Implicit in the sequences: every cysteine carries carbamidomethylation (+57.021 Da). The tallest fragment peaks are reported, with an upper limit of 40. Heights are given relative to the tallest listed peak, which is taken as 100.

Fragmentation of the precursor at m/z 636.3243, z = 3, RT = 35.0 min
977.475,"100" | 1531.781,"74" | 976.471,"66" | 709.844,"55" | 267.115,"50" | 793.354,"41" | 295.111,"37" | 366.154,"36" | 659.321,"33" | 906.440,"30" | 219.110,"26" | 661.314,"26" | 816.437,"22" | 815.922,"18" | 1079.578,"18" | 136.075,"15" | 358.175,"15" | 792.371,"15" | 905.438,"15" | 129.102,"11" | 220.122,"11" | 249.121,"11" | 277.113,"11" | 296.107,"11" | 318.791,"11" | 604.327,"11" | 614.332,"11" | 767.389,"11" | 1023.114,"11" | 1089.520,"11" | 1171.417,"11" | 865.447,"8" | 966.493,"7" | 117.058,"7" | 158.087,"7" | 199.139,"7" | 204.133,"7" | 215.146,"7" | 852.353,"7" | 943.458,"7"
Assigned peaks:
y1-H2O: 129.102
y2: 204.133
a2: 249.121
b2: 277.113
b3-H2O: 358.175
y6: 604.327
y12++: 659.321
y13++: 709.844
y15++: 815.922
y8: 865.447
y10: 1089.520
y14: 1531.781
ID: EFVLTLDHSNFAETVGK, 99%
Mods: none | Calculated mass: 1905.9472 Da | Intensity explained: 30% | Bonds covered: 8 of 16 | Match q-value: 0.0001 | Residues the ladder does not order: E1-F2, L6-D7, H8-S9, N10-F11, A12-V15, G16-K17

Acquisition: The sample analysed here came from Actinidia chinensis. Conditions of this sample: material: extracellular vesicles from pollen; treatment: germinated pollen; medium: germination medium (10% sucrose, boric acid, calcium nitrate). Digestion enzyme: trypsin. Analysis was carried out on TripleTOF 6600.